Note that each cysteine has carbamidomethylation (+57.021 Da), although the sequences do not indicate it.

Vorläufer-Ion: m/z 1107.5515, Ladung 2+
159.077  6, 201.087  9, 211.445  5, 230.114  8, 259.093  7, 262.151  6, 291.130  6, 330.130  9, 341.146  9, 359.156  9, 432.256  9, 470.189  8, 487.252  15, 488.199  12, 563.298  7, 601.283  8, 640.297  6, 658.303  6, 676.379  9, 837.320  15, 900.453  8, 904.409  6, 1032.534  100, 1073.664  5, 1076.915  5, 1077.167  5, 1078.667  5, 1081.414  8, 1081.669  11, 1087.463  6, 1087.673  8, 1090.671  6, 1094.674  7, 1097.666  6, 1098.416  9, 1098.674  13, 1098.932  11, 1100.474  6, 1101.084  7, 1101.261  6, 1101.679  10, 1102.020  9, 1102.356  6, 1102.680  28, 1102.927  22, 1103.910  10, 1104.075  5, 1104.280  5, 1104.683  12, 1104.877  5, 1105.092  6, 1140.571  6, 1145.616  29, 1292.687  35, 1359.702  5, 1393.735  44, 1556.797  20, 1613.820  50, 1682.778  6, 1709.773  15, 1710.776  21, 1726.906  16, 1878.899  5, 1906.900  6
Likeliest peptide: SAAEELGYTFLPCVLMGLSR
Assignment confidence: 99%
Mods: only the fixed ones
Error: +1.1 ppm
Intensity explained: 55%
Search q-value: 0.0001
Order not shown by the fragments: S1-A2, P12-V14, G17-L18, S19-R20
Annotated peaks:
* 159.077 = b2
* 201.087 = internal-AE
* 230.114 = b3
* 259.093 = internal-EE
* 262.151 = y2
* 330.130 = internal-AEE
* 341.146 = b4-18
* 359.156 = b4
* 432.256 = y4
* 470.189 = b5-18
* 488.199 = b5
* 563.298 = y5
* 601.283 = b6
* 640.297 = b7-18
* 658.303 = b7
* 676.379 = y6
* 904.409 = b9-18
* 1032.534 = y9
* 1145.616 = y10
* 1292.687 = y11
* 1393.735 = y12
* 1556.797 = y13
* 1613.820 = y14
* 1726.906 = y15

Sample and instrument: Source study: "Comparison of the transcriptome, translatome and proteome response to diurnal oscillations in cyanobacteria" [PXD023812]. Taxonomy: Synechocystis sp. PCC 6803 substr. GT-I. Protease used: trypsin. Instrument used: Q Exactive HF. Fragmentation used: HCD.